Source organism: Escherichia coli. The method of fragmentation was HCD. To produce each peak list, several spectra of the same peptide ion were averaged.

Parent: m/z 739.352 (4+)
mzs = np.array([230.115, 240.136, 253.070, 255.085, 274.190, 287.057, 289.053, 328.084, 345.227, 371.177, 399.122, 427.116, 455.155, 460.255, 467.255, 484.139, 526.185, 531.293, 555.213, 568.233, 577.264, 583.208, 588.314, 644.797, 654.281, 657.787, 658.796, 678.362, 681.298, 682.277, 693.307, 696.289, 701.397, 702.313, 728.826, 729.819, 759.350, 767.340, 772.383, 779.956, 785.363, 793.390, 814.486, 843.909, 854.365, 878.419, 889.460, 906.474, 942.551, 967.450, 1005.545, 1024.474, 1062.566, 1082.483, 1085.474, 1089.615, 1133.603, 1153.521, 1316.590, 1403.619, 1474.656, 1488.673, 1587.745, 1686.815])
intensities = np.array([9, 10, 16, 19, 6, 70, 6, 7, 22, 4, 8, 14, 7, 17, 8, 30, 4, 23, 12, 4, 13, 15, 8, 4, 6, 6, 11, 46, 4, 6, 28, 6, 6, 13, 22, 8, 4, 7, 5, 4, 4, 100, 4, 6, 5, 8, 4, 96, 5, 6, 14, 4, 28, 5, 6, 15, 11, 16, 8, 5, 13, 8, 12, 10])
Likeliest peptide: APAM(ox)M(ox)AGHSLGEYSALVCAGVIDFADAVR - likely, 75%; or APAMM(ox)AGH(ox)SLGEYSALVCAGVIDFADAVR - long shot, 10%
Localization is not certain.
Assignments for the leading candidate:
mz,ion
274.190,y2
345.227,y3
460.255,y4
531.293,y5
678.362,y6
793.390,y7
906.474,y8
1005.545,y9
1062.566,y10
1133.603,y11
240.136,b3